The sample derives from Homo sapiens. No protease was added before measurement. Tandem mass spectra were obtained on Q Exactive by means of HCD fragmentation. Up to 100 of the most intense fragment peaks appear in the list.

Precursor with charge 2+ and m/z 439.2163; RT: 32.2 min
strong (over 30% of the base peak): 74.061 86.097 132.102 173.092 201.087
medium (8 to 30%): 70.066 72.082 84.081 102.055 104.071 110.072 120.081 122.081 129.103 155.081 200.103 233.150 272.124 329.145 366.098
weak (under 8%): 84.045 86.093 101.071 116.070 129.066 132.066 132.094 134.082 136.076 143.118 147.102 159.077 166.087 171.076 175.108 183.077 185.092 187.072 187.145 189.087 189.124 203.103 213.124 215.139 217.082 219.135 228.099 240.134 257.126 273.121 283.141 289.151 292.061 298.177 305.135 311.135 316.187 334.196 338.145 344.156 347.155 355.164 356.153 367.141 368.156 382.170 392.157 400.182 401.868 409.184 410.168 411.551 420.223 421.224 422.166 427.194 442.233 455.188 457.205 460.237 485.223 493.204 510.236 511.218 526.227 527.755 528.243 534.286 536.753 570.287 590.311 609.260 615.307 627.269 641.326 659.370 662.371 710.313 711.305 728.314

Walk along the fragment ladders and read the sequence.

In neutral form, the 2+ precursor at m/z 439.2163 has a mass of 876.418 Da.

Here is the y series, read from the C-terminus and starting from water plus a proton (19.018):
y1 132.102: +113.084 = L/I
y2 233.150: +101.048 = T
y3 334.196: +101.046 = T
y4 421.224: +87.028 = S
From the end of the y ladder to the whole peptide (MH+): 456.20 = a stretch of undetermined residues

The b ions, taken from the N-terminus, build up from a proton (1.007):
b2 201.087: +200.080 = a gap, perhaps A + E, or C + P
b3 272.124: +71.037 = A
b4 400.182: +128.058 = Q
b5 457.205: +57.023 = G

Combined: <200.080>AQGSTTL. These steps give only the mass of each gap. Each L may be isoleucine.

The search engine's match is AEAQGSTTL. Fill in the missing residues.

200.080: AE, 200.080 by calculation
The peptide's calculated mass is 876.419 Da.

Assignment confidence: firm
What each peak is:
- 132.102: y1
- 233.150: y2
- 334.196: y3
- 421.224: y4
- 201.087: b2
- 272.124: b3
- 400.182: b4
- 457.205: b5
- 215.139: y2-H2O
- 316.187: y3-H2O
- 460.237: y5-H2O
- 183.077: b2-H2O
- 382.170: b4-H2O
- 526.227: b6-H2O
- 627.269: b7-H2O
- 728.314: b8-H2O
- 173.092: a2
- 171.076: ST-H2O internal
- 175.108: TT-CO internal
- 185.092: TT-H2O internal
- 189.087: ST internal
- 200.103: AQ internal
- 203.103: TT internal
- 257.126: AQG internal
- 273.121: QGS internal
- 311.135: EAQ-H2O internal
- 329.145: EAQ internal
- 344.156: AQGS internal
- 347.155: GSTT internal
- 74.061: immonium T
- 84.045: immonium E-H2O
- 86.097: immonium L/I
- 101.071: immonium Q
- 102.055: immonium E